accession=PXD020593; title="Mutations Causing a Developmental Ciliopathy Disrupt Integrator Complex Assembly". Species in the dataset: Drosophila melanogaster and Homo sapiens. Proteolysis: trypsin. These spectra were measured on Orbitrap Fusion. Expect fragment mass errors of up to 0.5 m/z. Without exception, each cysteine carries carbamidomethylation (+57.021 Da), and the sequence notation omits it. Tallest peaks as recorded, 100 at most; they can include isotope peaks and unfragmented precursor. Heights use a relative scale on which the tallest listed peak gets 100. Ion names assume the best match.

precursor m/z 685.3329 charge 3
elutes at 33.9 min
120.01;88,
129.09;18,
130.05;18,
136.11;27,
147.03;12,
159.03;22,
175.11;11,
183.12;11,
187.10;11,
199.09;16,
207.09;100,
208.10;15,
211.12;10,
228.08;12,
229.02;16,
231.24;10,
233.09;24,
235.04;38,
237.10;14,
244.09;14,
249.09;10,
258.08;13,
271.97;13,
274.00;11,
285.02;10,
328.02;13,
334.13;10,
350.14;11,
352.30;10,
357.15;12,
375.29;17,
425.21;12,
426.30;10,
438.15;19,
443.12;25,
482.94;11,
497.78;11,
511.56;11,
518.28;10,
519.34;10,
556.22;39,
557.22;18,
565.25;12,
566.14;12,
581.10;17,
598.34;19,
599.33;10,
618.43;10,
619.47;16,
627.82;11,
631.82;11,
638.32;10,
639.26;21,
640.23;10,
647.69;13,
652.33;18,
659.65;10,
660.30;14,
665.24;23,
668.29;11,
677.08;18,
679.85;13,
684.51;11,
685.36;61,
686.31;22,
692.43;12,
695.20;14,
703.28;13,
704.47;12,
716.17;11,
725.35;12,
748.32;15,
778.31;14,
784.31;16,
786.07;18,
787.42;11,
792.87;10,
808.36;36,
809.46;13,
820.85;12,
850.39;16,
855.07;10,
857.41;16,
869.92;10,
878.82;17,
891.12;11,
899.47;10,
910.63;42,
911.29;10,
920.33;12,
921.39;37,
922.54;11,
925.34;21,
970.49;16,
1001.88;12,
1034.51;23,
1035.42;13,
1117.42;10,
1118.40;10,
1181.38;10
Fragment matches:
175.11: y1
443.12: y5
556.22: y6
703.28: y7
850.39: y8
921.39: y9
1034.51: y10
910.63: y17(2+)
235.04: b2
350.14: b3
425.21: y5-H2O
207.09: a2
120.01: imm F
557.22: y6 iso1
922.54: y9 iso1
1035.42: y10 iso1
Likeliest peptide: SFDSAVEHFLAFM[Oxidation]LGGGPR (99%)
PTMs: oxidation on M13
Bond coverage: 9 of 18
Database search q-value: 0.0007
Source protein: Telomere-associated protein RIF1 (Rif1, Q9XZ34)
Precursor neutral mass: 2052.977 Da